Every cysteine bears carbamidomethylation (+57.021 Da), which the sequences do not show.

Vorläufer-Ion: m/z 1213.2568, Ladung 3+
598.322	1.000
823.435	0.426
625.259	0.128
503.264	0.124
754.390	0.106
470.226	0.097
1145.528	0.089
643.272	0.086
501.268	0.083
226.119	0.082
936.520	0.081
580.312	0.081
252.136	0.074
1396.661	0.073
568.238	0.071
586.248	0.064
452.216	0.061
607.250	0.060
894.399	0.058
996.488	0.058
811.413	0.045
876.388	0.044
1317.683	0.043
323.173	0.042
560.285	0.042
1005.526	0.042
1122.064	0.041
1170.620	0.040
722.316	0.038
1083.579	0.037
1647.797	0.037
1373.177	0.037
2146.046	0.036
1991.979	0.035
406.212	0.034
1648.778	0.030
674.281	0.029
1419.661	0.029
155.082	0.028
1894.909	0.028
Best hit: TGDSGPAGPPGPPGPPGPPGPPSGGYDFSFLPQPPQEK (90%)
Calculated monoisotopic mass: 3636.7161 Da; Precursor error: +8.9 ppm; Bonds covered: 13 of 37; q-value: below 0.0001; Protein: Collagen alpha-1(I) chain (Col1a1, P11087); Protein positions: 1160-1197; Precursor neutral mass: 3636.749 Da; Order not fixed by the main ion series: T1-A7, P9-G11, P12-G14, P15-G17, P18-G20, P21-D27, P32-Q33, P35-K38
Peak identities: 155.082 internal GP, 226.119 internal PQ, 252.136 internal GPP, 323.173 internal PQP, 406.212 internal PGPPG, 452.216 internal PPQE, 501.268 y4, 503.264 internal PPGPPG, 568.238 b7-H2O, 580.312 y5-H2O, 586.248 b7, 598.322 y5, 625.259 b8-H2O, 643.272 b8, 722.316 b9-H2O, 823.435 y7, 876.388 b11-H2O, 894.399 b11, 936.520 y8, 1083.579 y9, 1145.528 b14, 1170.620 y10, 1317.683 y11, 1396.661 b17, 1647.797 b20

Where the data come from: The sample was taken from Mus musculus. The protease used was trypsin. Instrument: Q Exactive (fragmentation by HCD).